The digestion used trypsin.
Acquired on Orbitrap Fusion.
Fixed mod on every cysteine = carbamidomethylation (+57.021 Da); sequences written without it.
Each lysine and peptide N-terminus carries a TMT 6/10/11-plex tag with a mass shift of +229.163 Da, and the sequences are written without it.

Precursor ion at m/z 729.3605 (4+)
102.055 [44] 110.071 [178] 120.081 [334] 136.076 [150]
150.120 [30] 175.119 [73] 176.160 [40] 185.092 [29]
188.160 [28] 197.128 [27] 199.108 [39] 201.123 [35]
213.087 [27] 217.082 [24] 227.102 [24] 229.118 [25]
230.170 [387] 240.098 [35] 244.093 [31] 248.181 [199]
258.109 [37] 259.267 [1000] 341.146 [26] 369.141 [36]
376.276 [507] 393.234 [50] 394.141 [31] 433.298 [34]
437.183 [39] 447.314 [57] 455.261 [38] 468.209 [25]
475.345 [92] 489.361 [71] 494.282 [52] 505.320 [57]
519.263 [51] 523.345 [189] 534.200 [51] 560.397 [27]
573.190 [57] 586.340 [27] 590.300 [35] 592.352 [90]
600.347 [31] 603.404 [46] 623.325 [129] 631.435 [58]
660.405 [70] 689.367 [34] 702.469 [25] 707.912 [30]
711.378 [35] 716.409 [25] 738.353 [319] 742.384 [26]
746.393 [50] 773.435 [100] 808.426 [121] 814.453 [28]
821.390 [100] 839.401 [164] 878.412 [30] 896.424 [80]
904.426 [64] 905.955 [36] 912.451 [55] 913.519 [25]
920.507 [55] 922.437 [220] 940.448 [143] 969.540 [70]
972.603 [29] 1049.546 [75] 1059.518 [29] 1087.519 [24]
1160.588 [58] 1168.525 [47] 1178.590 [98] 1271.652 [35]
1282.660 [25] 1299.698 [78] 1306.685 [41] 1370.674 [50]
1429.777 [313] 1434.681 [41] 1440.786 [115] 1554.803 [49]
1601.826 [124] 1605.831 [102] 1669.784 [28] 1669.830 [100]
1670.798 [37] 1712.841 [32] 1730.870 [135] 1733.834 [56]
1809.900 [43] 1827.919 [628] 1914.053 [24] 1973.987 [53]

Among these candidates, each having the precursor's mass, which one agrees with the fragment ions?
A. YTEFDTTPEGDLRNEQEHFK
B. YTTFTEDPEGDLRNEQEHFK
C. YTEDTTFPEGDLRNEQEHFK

YTEDTTFPEGDLRNEQEHFK, labeled C. Matched b and y ions: 12 for A, 12 for B and 15 for C.

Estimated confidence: 99%
Assignments: {"1827.919": "y13", "376.276": "y1", "230.170": "cleaved tag", "120.081": "F immonium", "738.353": "b4", "1429.777": "y9", "922.437": "b6-H2O", "523.345": "y2", "110.071": "H immonium", "839.401": "b5", "136.076": "Y immonium", "940.448": "b6", "1730.870": "y12", "623.325": "b3", "1601.826": "y11", "821.390": "b5-H2O", "660.405": "y3", "1160.588": "y7", "912.451": "a6", "494.282": "b2", "393.234": "b1", "102.055": "E immonium", "1809.900": "y13-H2O", "199.108": "int PE-CO", "258.109": "int EQ", "905.955": "y13-NH3 2+", "240.098": "int EQ-H2O", "201.123": "int DL-CO", "244.093": "int NE", "1059.518": "a7", "229.118": "int DL", "217.082": "int DT", "227.102": "int PE", "1087.519": "b7"}